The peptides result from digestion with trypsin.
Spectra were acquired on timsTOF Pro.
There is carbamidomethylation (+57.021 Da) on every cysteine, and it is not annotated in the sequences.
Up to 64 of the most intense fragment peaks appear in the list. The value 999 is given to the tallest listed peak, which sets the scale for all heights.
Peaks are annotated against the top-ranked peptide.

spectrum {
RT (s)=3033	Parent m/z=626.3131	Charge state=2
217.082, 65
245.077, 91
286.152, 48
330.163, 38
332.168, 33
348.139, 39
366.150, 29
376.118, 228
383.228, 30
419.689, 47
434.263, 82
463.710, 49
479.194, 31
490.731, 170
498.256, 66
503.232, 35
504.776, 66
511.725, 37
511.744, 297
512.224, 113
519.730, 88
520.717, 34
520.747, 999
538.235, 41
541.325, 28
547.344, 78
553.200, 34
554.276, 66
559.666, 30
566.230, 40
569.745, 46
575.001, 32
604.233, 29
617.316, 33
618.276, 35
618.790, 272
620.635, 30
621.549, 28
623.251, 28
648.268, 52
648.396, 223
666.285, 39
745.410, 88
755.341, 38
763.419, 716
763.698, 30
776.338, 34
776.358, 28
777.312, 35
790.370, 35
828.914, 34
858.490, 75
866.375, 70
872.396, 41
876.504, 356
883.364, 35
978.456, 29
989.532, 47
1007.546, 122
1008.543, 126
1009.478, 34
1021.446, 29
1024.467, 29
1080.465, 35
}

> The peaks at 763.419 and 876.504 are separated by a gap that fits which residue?
Gap 113.085: leucine or isoleucine (L/I), residue mass 113.084.

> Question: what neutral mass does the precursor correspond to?
1250.612 Da, from (m/z − 1.00728) × 2.

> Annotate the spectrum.
217.082 a2
245.077 b2
376.118 b3
434.263 y4
547.344 y5
604.233 b5
648.396 y6
745.410 y7-H2O
763.419 y7
858.490 y8-H2O
876.504 y8
989.532 y9-H2O
1007.546 y9
1008.543 y9 M+1

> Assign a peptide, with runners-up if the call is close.
DEMIDTISVTK (confident)

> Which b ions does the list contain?
b2, b3 and b5.